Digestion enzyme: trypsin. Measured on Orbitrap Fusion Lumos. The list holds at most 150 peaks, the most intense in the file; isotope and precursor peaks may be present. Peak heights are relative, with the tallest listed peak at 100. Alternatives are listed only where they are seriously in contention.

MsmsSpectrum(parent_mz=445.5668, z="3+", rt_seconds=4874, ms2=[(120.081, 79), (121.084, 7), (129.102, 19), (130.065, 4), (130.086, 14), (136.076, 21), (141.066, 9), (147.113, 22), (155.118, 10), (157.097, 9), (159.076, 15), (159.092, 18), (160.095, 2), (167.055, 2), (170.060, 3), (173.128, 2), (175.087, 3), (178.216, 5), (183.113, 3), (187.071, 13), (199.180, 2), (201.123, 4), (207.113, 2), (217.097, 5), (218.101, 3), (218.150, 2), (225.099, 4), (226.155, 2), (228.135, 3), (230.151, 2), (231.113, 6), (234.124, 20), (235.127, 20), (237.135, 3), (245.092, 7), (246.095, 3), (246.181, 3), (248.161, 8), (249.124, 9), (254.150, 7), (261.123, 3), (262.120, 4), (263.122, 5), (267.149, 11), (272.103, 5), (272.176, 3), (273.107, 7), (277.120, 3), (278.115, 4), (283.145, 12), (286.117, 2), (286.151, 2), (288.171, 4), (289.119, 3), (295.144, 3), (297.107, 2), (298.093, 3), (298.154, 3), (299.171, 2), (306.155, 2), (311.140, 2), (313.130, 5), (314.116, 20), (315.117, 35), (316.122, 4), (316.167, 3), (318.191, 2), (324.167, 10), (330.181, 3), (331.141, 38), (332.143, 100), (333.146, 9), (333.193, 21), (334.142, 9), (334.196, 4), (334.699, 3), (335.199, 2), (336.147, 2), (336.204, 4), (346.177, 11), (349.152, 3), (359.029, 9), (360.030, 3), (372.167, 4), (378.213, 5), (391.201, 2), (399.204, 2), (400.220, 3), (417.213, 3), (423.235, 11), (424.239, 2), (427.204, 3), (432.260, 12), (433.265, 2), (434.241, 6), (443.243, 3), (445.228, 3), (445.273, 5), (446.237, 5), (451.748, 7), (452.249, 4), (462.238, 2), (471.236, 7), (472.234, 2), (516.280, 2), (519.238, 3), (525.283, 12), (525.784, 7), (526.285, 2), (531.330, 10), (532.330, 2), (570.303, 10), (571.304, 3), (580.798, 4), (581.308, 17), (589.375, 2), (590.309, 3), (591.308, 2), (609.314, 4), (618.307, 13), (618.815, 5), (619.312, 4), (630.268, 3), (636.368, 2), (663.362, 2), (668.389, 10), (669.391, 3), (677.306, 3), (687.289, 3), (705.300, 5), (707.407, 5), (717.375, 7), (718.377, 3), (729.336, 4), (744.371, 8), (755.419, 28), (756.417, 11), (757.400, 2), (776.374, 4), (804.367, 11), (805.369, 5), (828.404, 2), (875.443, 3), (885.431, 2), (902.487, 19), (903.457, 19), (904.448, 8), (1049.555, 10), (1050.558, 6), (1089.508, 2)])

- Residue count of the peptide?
  Its length is 11 residues.

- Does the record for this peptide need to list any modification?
  No, none.

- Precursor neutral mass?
  Using (m/z − 1.00728) × 3, the mass is 1333.679 Da.

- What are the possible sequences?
  VGEFFSHVVWK, probability 0.99

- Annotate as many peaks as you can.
  * 120.081 = imm. F
* 121.084 = imm. F iso1
* 129.102 = a2
* 130.086 = y1-17
* 147.113 = y1
* 157.097 = b2
* 159.092 = imm. W
* 160.095 = imm. W iso1
* 306.155 = int(SHV-18)
* 316.167 = y2-17
* 324.167 = int(SHV)
* 333.193 = y2
* 334.142 = int(GEF)
* 334.196 = y2 iso1
* 335.199 = y2 iso2
* 336.204 = int(HVV)
* 372.167 = int(FSH)
* 378.213 = y6(2+)
* 423.235 = int(SHVV)
* 424.239 = int(SHVV) iso1
* 432.260 = y3
* 433.265 = y3 iso1
* 451.748 = y7(2+)
* 452.249 = y7(2+) iso1
* 471.236 = int(FSHV)
* 516.280 = y8-18(2+)
* 519.238 = int(FFSH)
* 525.283 = y8(2+)
* 525.784 = y8(2+) iso1
* 526.285 = y8(2+) iso2
* 531.330 = y4
* 532.330 = y4 iso1
* 580.798 = y9-18(2+)
* 609.314 = y10-18(2+)
* 618.307 = y10(2+)
* 668.389 = y5
* 669.391 = y5 iso1
* 755.419 = y6
* 756.417 = y6 iso1
* 776.374 = a7
* 804.367 = b7
* 805.369 = b7 iso1
* 885.431 = b8-18
* 902.487 = y7
* 1049.555 = y8
* 1050.558 = y8 iso1

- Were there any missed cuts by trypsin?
  No missed cleavages.

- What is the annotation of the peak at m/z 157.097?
  m/z 157.097 is b2: the first 2 residues (VG), charge 1+.